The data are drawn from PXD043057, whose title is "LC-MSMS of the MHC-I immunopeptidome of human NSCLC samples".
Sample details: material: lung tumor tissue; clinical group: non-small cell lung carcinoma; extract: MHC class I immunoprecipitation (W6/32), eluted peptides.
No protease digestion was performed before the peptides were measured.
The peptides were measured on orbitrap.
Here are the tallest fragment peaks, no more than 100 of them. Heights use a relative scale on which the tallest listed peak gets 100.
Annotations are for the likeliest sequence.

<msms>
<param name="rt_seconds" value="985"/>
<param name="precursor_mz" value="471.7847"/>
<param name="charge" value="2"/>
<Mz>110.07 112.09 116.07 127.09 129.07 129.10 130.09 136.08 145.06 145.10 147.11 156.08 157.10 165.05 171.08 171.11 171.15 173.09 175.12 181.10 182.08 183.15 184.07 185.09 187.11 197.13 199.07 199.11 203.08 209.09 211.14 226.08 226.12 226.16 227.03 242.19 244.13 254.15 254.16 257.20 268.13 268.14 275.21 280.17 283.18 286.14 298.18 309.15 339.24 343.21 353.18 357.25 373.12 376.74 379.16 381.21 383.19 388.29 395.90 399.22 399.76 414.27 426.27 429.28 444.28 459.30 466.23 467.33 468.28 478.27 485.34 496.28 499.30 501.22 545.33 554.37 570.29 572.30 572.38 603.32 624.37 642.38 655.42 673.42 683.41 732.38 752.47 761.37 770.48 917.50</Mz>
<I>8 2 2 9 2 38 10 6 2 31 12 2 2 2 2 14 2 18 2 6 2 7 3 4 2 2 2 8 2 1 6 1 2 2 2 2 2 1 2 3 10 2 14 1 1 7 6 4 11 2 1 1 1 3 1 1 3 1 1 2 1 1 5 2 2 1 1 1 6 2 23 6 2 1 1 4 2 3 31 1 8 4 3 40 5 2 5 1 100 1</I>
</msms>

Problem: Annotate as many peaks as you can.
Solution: 770.48 [y7], 673.42 [y6], 129.10 [y1-H2O], 145.10 [a2], 572.38 [y5], 485.34 [y4], 173.09 [b2], 275.21 [y2], 171.11 [internal TP-CO], 147.11 [y1], 339.24 [internal PIK], 268.13 [internal PTS-H2O], 130.09 [y1-NH3], 199.11 [internal TP], 624.37 [internal PTSPIK], 183.15 [internal PI-CO], 286.14 [internal PTS], 211.14 [internal PI], 181.10 [internal TP-H2O], 496.28 [internal PTSPI], 298.18 [internal SPI], 426.27 [internal SPIK], 752.47 [y7-H2O], 554.37 [y5-H2O], 185.09 [internal SP], 655.42 [y6-H2O], 383.19 [internal PTSP], 257.20 [y2-H2O], 376.74 [y7-H2O 2+], 242.19 [internal IK], 157.10 [internal SP-CO], 399.22 [internal TSPI], 353.18 [b4-H2O], 280.17 [internal SPI-H2O], 467.33 [y4-H2O], 388.29 [y3]

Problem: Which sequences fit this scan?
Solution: ATPTSPIKK
Estimated probability: 99%
Competing matches: nothing close

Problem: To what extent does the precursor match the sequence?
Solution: With a calculated m/z of 471.7846, the error comes to +0.3 ppm.